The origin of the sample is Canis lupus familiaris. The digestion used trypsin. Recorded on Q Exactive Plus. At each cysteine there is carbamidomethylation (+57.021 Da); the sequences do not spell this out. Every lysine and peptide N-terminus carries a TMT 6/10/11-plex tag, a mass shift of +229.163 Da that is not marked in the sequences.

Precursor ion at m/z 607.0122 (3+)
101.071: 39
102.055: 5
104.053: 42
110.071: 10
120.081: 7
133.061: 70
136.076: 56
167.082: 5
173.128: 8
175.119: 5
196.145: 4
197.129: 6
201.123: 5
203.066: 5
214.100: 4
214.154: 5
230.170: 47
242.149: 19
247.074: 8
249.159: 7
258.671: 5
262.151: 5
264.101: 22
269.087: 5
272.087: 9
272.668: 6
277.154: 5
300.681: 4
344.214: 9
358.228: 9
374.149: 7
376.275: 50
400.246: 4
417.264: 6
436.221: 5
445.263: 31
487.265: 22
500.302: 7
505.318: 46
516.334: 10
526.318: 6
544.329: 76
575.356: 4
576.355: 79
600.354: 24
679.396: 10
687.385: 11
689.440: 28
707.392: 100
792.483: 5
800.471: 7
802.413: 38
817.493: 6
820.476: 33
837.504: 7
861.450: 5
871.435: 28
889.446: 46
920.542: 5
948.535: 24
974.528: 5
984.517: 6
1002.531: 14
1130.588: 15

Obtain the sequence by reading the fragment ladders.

A precursor at m/z 607.0122 with charge 3+ means a neutral mass of 1818.015 Da.

y ions, from the C-terminus, starting at water plus a proton (19.018):
y1 376.275: +357.257 = K(+229.16)
y2 505.318: +129.043 = E
y3 576.355: +71.037 = A
y4 689.440: +113.085 = L/I
y5 817.493: +128.053 = Q
Spacing between the final y ion and MH+: 1001.53 = a gap, left open

b ladder, read from the N-terminal end, beginning with a proton (1.007):
b1 358.228: +357.221 = Q with the terminal +229.16
b3 600.354: +242.126 = a mass that would fit E + L/I
b4 687.385: +87.031 = S
b5 802.413: +115.028 = perhaps D
b6 889.446: +87.033 = S
b7 1002.531: +113.085 = L/I
b8 1130.588: +128.057 = Q

These steps get as far as Q[242.126]S[115.028]SLQLAEK, leaving the gaps open. Any L could be I.

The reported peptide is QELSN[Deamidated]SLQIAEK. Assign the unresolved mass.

EL accounts for the 242.126 gap (calc. 242.127).
N[Deamidated] accounts for the 115.028 gap (calc. 115.027).
Peptide mass: 1818.014 Da (calculated).

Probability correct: 0.99
Ion assignments: 101.07 (imm Q), 102.06 (imm E), 230.17 (whole tag), 358.23 (b1), 376.28 (y1), 400.25 (y5-H2O²⁺), 500.30 (y7-H2O²⁺), 505.32 (y2), 576.36 (y3), 600.35 (b3), 687.39 (b4), 689.44 (y4), 800.47 (y5-NH3), 802.41 (b5), 817.49 (y5), 861.45 (a6), 871.44 (b6-H2O), 889.45 (b6), 984.52 (b7-H2O), 1002.53 (b7), 1130.59 (b8)